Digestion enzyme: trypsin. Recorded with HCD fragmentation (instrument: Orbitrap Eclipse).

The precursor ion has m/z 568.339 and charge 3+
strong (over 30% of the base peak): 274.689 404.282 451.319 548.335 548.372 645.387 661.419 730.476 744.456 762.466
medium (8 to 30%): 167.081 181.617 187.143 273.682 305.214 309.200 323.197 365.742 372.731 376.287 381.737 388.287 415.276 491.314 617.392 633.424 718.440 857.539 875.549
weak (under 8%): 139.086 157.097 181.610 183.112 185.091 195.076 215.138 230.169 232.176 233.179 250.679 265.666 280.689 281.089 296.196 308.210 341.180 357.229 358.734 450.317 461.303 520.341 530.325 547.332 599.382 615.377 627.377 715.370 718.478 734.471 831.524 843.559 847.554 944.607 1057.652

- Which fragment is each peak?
  y1: 451.319
y2: 548.372
y2(2+): 274.689
y3: 715.370
b1: 404.282
b2: 491.314
b3: 548.335
b4: 661.419
b5: 762.466
b6: 875.549
y3-H3PO4: 617.392
y3-H3PO4(2+): 309.200
y4-H3PO4: 730.476
y4-H3PO4(2+): 365.742
y5-H3PO4: 843.559
y6-H3PO4: 944.607
b3-H2O: 530.325
b5-H2O: 744.456
b6-H2O: 857.539
b8-H3PO4: 1057.652
a1: 376.287
a3: 520.341
a4: 633.424
a5: 734.471
a6: 847.554
IT-CO internal: 187.143
IT internal: 215.138
LS[Phospho] internal: 281.089
whole tag: 305.214

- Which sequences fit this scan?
  [TMTpro]-VSGITLLS[Phospho]PK[TMTpro], 0.99

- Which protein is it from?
  Cilia- and flagella-associated protein 97 (CFAP97, Q9P2B7), residues 211 to 220.

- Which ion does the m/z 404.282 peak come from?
  The peak at m/z 404.282 belongs to b1, i.e. the first residue (V), charge 1+.